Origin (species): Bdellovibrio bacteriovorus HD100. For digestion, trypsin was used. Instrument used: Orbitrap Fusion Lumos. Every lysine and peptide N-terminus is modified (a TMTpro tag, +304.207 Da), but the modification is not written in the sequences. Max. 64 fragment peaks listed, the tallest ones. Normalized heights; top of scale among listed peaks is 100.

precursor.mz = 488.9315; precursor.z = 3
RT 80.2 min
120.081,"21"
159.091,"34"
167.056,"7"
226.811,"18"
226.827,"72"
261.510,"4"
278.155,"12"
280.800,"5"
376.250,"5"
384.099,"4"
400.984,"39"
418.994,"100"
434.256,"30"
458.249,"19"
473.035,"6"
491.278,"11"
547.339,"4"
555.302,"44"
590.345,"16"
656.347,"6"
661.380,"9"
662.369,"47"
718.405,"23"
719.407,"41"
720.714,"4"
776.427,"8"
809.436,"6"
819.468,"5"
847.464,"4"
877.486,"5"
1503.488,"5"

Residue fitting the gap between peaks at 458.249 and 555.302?
Gap: 97.053 | Match: proline (P) | Residue mass: 97.053

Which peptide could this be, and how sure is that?
EIDFTPPWR (99%)

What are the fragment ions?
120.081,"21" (Imm-F)
159.091,"34" (Imm-W)
167.056,"7" (?)
226.811,"18" (?)
226.827,"72" (?)
261.510,"4" (?)
278.155,"12" (y4++)
280.800,"5" (?)
376.250,"5" (?)
384.099,"4" (?)
400.984,"39" (?)
418.994,"100" (?)
434.256,"30" (b1)
458.249,"19" (y3)
473.035,"6" (?)
491.278,"11" (?)
547.339,"4" (b2)
555.302,"44" (y4)
590.345,"16" (?)
656.347,"6" (y5)
661.380,"9" (?)
662.369,"47" (b3)
718.405,"23" (?)
719.407,"41" (?)
720.714,"4" (?)
776.427,"8" (?)
809.436,"6" (b4)
819.468,"5" (?)
847.464,"4" (?)
877.486,"5" (?)
1503.488,"5" (?)